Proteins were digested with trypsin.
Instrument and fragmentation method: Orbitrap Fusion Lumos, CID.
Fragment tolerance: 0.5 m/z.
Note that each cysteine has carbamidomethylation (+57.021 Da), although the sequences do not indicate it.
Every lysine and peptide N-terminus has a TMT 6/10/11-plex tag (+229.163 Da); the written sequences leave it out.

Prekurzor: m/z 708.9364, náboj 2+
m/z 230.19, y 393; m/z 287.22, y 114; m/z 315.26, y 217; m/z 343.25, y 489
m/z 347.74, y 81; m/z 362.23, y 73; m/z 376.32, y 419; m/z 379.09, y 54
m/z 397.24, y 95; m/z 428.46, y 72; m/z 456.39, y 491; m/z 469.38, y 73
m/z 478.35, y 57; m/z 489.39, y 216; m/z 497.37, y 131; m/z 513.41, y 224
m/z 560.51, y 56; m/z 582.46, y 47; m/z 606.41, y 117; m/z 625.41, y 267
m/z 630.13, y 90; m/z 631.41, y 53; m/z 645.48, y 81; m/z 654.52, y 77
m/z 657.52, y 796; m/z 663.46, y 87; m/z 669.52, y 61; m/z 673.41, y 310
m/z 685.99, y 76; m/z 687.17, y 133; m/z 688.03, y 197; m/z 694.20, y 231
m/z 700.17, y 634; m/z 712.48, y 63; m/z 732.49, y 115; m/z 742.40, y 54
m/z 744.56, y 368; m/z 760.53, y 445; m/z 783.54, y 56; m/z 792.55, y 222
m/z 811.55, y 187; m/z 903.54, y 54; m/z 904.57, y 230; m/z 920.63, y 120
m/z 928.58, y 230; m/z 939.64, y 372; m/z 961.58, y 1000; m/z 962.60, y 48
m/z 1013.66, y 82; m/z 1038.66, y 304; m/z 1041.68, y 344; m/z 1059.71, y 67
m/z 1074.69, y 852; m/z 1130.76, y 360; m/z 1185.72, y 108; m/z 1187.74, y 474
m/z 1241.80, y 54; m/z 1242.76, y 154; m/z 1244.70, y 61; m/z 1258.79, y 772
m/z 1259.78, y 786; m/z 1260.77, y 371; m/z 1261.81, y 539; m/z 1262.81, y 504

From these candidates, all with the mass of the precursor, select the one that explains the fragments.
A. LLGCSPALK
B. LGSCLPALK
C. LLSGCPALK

Option A. Ion types: b and y; matched: 15 for A, 9 for B and 11 for C.

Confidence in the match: very strong, 99%
Labelled peaks: y7 961.58; y8 1074.69; y4 657.52; p-H2O 2+ 700.17; b2 456.39; b1 343.25; b5 760.53; y1 376.32; y5 744.56; b8 1041.68; b4 673.41; b7 928.58; y6 904.57; b3 513.41; a1 315.26; y2 489.39; a5 732.49; a8 1013.66; a4 645.48; a2 428.46; y3 560.51; b5-H2O 742.40; y7 isotope 962.60